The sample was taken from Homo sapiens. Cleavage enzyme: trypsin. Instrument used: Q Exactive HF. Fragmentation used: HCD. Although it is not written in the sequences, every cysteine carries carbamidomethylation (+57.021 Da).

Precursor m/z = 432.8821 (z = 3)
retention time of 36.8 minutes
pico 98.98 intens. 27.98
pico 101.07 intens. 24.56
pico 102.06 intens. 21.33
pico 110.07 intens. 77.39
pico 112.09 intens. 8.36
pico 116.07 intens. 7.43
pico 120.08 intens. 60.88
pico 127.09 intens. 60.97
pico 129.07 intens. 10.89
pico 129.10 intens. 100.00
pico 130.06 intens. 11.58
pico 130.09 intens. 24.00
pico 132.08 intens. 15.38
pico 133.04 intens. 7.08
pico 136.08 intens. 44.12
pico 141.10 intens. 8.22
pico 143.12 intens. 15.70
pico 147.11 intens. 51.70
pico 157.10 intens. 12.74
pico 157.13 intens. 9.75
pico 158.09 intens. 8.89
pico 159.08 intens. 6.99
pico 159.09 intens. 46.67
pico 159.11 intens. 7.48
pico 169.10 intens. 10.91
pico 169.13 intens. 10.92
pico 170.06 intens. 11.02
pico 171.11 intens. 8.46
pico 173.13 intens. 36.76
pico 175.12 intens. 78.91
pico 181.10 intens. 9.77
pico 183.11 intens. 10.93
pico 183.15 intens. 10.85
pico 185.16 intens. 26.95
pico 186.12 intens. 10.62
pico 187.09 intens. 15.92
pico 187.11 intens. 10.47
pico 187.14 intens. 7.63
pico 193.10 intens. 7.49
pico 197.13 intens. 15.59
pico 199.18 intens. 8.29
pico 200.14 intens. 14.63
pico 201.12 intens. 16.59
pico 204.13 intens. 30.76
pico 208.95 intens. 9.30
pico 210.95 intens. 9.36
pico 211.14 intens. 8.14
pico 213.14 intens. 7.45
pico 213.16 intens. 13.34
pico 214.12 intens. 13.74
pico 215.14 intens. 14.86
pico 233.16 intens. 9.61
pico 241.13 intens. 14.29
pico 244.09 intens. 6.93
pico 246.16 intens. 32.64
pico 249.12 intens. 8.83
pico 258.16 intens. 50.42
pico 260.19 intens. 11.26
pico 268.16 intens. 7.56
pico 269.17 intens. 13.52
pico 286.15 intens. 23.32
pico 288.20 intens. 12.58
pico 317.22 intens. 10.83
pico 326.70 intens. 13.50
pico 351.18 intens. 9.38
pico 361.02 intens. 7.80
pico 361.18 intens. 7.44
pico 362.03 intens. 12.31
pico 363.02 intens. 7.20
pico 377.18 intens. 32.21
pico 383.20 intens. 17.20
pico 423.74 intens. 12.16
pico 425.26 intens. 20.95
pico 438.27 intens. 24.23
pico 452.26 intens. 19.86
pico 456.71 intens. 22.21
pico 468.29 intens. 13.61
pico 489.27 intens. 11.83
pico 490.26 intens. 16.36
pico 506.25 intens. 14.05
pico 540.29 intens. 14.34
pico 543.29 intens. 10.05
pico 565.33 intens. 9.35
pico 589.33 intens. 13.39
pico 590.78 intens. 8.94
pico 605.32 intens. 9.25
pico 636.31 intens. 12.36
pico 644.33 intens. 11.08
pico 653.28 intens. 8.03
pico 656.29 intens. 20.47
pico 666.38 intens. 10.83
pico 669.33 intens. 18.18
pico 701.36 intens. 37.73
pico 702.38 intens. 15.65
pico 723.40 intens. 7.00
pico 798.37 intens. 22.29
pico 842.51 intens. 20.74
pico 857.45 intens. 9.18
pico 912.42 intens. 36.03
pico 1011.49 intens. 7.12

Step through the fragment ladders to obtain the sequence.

Charge 3+ and m/z 432.8821 put the neutral mass of the precursor at 1295.624 Da.

The y ladder begins at 19.018 (water plus a proton) and is read from the C-terminus:
y1 175.12: +156.10 = R
y2 288.20: +113.08 = L/I
y3 425.26: +137.06 = H
y4 540.29: +115.03 = D
y5 669.33: +129.04 = E
y6 798.37: +129.04 = E
y7 912.42: +114.05 = N
y8 1011.49: +99.07 = V
Difference between MH+ and the last y ion: 285.14 = a gap, perhaps E + R, or V + W

So far the sequence reads [285.14]VNEEDHLR, with masses in place of the unread parts. L = Leu or Ile.

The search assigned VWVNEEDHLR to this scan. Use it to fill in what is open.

Gap 285.14 -> VW (285.148)
Its calculated mass is 1295.626 Da, and the precursor gives 1295.624.

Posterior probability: 99%
Interpreted peaks: 175.12 y1; 288.20 y2; 425.26 y3; 213.14 y3 2+; 540.29 y4; 669.33 y5; 798.37 y6; 912.42 y7; 456.71 y7 2+; 1011.49 y8; 506.25 y8 2+; 286.15 b2; 158.09 y1-NH3; 590.78 y9-NH3 2+; 258.16 a2; 102.06 immonium E; 110.07 immonium H; 112.09 immonium R-NH3; 159.09 immonium W